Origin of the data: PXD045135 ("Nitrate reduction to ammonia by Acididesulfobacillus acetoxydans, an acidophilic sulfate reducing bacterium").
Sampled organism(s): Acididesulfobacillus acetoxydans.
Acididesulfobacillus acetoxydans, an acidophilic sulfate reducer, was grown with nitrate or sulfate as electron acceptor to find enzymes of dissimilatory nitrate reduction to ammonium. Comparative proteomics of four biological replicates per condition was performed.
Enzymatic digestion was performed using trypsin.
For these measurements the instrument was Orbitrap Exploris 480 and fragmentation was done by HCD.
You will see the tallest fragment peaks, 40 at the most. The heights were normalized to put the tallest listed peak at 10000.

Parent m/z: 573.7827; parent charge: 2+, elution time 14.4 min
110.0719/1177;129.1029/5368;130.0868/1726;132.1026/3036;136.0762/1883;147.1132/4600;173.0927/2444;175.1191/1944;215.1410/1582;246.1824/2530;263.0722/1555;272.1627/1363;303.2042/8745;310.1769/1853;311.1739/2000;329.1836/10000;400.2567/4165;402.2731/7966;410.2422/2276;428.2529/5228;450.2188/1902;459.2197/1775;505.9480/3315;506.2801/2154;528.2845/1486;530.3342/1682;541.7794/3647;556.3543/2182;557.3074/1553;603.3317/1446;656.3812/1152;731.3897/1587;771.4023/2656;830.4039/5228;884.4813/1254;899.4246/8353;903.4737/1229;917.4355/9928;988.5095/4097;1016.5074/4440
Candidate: M(ox)DIDKAFYK
Confidence in the match: very likely, 90%
Elemental formula: C52H79N11O16S; Cleavages seen: 6 of 8; From protein: Cyclopropane-fatty-acyl-phospholipid synthase (DEACI_1474, A0A8S0VX35); Residues: 1-9; Organism: Acididesulfobacillus acetoxydans; Measured neutral mass: 1145.551 Da
What each peak is: 129.1029 -> y_1-H2O, 130.0868 -> y_1-NH3, 136.0762 -> imm(Y), 147.1132 -> y_1, 263.0722 -> b_2, 310.1769 -> y_2, 528.2845 -> y_4, 541.7794 -> precursor-CH4SO²⁺, 656.3812 -> y_5, 771.4023 -> y_6, 884.4813 -> y_7
Another precursor seems to contribute: IRTGETGDSVI, charge 2, m/z 574.30; its peaks: 132.1026 -> y_1, 557.3074 -> b_5, 830.4039 -> b_8, 917.4355 -> b_9, 1016.5074 -> b_10